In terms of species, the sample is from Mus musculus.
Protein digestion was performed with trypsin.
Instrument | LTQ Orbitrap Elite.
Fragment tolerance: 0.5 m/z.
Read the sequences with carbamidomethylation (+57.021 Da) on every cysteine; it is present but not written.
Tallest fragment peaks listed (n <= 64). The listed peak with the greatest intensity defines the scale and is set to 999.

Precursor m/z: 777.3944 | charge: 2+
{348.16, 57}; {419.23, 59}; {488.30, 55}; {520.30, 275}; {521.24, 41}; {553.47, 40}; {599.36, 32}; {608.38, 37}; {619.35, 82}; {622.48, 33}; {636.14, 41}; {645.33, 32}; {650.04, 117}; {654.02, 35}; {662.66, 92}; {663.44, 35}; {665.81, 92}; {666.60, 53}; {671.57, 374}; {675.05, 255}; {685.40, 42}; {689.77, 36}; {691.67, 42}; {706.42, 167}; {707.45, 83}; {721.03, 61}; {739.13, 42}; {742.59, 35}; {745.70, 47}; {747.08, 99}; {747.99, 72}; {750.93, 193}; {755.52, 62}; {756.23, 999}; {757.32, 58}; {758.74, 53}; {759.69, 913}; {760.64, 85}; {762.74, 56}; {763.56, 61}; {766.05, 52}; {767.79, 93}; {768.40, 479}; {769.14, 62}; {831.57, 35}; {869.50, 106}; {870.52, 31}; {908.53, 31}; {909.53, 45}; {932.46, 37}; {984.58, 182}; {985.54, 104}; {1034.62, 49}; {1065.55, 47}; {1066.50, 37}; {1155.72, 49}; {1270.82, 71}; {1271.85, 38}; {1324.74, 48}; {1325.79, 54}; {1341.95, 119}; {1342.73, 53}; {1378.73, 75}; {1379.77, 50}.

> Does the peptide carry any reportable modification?
Yes. The peptide carries the following: carbamylation on K5.

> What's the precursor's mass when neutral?
1552.774 Da, i.e. (m/z − 1.00728) × 2.

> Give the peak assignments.
y3 +NSK 348.16, y4 +A 419.23, y5 +T 520.30, y6 +V 619.35, y7 +S 706.42, y8 +Y 869.50, y9 +D 984.58, y10 +K[+43.0058] 1155.72, y12^2+ +AD 671.57, y13^2+ +V 721.03, b6 685.40, b9 +YSV 1034.62, y12-NH3 1324.74, y12-H2O^2+ 662.66, b5-NH3 553.47, precursor-H2O^2+ 768.40, y5 isotope 521.24, y7 isotope 707.45, y8 isotope 870.52, y9 isotope 985.54

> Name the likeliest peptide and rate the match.
1. IVADK[+43.0058]DYSVTANSK [0.90]